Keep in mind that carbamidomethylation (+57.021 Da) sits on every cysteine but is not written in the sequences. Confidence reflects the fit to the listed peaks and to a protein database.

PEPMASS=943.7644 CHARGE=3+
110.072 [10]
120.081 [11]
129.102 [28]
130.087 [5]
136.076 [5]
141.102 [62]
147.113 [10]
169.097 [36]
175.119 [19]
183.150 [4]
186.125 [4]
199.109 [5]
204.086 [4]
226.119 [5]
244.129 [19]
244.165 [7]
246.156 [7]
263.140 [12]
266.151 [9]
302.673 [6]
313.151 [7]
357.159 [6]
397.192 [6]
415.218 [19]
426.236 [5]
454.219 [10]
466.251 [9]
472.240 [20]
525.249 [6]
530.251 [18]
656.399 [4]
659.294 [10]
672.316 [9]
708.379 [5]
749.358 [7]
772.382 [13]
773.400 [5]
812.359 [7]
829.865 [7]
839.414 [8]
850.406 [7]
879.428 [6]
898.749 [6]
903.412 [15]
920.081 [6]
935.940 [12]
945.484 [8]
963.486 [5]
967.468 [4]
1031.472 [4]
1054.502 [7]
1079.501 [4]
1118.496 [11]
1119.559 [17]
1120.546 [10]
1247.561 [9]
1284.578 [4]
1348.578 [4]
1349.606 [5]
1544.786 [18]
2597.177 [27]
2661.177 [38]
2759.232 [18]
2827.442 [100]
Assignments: 175.119 y1 +R; 246.156 y2 +A; 530.251 y4 +HM[+15.9949]; 659.294 y5 +E; 772.382 y6 +L; 903.412 y7 +M; 1031.472 y8 +Q; 1118.496 y9 +S; 1247.561 y10 +E; 1348.578 y11 +T; 812.359 y14²⁺ +AGF; 1079.501 y19²⁺; 2661.177 y23; 920.081 y24³⁺ +P; 169.097 b2 +AP; 266.151 b3 +P; 397.192 b4 +M; 525.249 b5 +Q; 672.316 b6 +F; 466.251 y4-CH4SO; 708.379 y6-CH4SO; 141.102 a2; 357.159 internal-PMQ; 110.072 H immonium; 120.081 F immonium
Candidate: APPMQFSGKFDAGFTESQMLEHM[+15.9949]AR
Reliability: 0.99
Modifications: oxidation on M23
Chemical formula: C123H185N33O38S3
Monoisotopic mass: 2828.2720 Da
Error: -0.2 ppm
Share of listed intensity explained: 42%
Cleavages seen: 17 of 24
Residues whose order the peaks leave open: S7-D11, A12-F14, H22-M23

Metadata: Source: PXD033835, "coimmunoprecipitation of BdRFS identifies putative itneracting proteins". Taxon: Brachypodium distachyon. Sample details: material: leaf; health: healthy; extract: co-immunoprecipitation eluate, in-gel trypsin digest. enzyme=trypsin. Measured on Q Exactive HF. Processing: isotope clusters collapsed and converted to charge 1; other peaks left as measured.